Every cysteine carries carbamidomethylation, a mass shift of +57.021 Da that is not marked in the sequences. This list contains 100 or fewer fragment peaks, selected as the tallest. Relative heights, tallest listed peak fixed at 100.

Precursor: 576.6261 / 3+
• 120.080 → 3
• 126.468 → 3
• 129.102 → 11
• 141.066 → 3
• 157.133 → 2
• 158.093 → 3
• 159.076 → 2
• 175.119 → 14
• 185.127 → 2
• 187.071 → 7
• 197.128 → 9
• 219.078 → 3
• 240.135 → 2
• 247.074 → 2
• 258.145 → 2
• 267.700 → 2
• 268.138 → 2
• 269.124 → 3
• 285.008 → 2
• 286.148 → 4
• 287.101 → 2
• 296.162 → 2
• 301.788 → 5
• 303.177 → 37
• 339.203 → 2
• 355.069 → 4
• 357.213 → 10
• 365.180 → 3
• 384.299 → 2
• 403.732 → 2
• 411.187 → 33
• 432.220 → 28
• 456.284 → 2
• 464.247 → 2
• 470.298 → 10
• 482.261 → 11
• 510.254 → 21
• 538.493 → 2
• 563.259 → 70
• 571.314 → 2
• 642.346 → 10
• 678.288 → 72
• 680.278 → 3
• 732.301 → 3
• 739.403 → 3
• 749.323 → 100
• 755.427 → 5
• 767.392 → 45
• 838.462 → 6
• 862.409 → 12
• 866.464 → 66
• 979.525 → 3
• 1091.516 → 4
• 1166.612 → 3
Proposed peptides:
- (pyro)-QIADVKEVIADMEQR 99%
Molecular formula: C73H122N20O26S | Calculated mass: 1726.8560 Da | Matched intensity: 88% | Protein: Tetratricopeptide SHNi-TPR domain-containing protein (SMACR_07816, A0A8S8ZRA2) | Protein positions: 381-395 | Taxon: Sordaria macrospora | Residues whose order the peaks leave open: Q1-A3, K6-E7
Labelled peaks:
internal IA-CO: 157.133
y1-NH3+: 158.093
internal AD-CO: 159.076
y1+: 175.119
internal IA: 185.127
internal AD: 187.071
a2+: 197.128
internal DM-CO: 219.078
internal KE-H2O: 240.135
internal DM: 247.074
internal KE: 258.145
y2-NH3+: 286.148
b3+: 296.162
y2+: 303.177
internal VKE-H2O: 339.203
internal VKE: 357.213
b4+: 411.187
y3+: 432.220
internal VKEV: 456.284
internal KEVI: 470.298
a5+: 482.261
b5+: 510.254
y4+: 563.259
y5+: 678.288
y6-NH3+: 732.301
a7+: 739.403
y6+: 749.323
b7+: 767.392
a8+: 838.462
y7+: 862.409
b8+: 866.464

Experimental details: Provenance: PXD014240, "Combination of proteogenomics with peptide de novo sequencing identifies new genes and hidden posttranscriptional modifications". Species of origin: Sordaria macrospora. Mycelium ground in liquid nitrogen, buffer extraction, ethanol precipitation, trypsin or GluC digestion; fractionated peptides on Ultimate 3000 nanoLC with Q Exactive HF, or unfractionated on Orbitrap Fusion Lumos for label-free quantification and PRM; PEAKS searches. The sample: strain: R19027 (wild type); genotype: wild type; genome: PRJNA391581; material: mycelium; time: 7 days; medium: BMM liquid medium; method: trypsin digestion, pH 8. The protein sample was treated with trypsin for digestion.